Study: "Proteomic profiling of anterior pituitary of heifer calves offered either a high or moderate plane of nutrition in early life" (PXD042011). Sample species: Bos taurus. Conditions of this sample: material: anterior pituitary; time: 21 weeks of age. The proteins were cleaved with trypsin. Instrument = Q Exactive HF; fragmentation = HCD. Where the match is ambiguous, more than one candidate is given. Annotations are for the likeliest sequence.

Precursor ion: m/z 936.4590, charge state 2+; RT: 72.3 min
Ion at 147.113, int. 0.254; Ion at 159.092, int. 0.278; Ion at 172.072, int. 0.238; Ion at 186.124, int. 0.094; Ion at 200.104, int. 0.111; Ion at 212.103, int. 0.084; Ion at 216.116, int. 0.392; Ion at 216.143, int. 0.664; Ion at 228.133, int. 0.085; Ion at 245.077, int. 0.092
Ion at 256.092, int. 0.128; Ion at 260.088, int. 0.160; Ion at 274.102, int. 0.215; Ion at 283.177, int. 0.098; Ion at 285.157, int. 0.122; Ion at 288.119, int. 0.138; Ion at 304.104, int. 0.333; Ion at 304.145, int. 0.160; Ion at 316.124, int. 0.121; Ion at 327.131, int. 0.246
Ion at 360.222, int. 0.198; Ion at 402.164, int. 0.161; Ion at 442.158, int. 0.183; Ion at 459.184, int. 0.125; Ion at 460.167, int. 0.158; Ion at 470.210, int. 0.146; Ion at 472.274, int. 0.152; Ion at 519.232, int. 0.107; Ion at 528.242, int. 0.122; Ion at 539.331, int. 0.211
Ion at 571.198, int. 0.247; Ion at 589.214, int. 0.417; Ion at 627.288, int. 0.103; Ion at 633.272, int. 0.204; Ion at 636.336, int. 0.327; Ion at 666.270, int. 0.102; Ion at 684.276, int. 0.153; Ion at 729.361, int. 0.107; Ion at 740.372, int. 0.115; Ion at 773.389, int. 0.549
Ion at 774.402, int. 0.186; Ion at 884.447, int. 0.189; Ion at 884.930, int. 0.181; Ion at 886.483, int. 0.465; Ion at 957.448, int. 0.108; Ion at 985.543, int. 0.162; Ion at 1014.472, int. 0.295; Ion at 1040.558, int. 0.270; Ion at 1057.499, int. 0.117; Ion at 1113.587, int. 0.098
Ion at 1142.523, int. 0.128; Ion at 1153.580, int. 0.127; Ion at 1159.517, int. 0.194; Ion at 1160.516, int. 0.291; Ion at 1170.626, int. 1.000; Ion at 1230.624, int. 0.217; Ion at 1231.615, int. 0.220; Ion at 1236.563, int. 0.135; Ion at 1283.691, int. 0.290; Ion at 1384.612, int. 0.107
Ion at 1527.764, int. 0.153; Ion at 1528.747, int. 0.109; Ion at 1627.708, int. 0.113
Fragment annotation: 147.113 y1, 360.222 y3, 636.336 y5, 773.389 y6, 886.483 y7, 985.543 y8, 1113.587 y9, 1170.626 y10, 1283.691 y11, 1527.764 y13, 274.102 b3, 460.167 b5, 589.214 b6, 1236.563 b12, 1153.580 y10-17, 256.092 b3-18, 327.131 b4-18, 442.158 b5-18, 571.198 b6-18, 684.276 b7-18, 228.133 internal QV, 245.077 internal DE, 285.157 internal GQV, 288.119 internal DTA
Rank 1: GDTADEIGQVLHFENVK - firm
PTMs: none | Theoretical neutral mass: 1870.9061 Da | Explained intensity: 46% | Bond coverage: 12 of 16 | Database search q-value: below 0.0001 | Protein match: Serpin B5 (SERPINB5, A0A3Q1NF64) | Protein positions: 92-108 | Precursor neutral mass: 1870.903 Da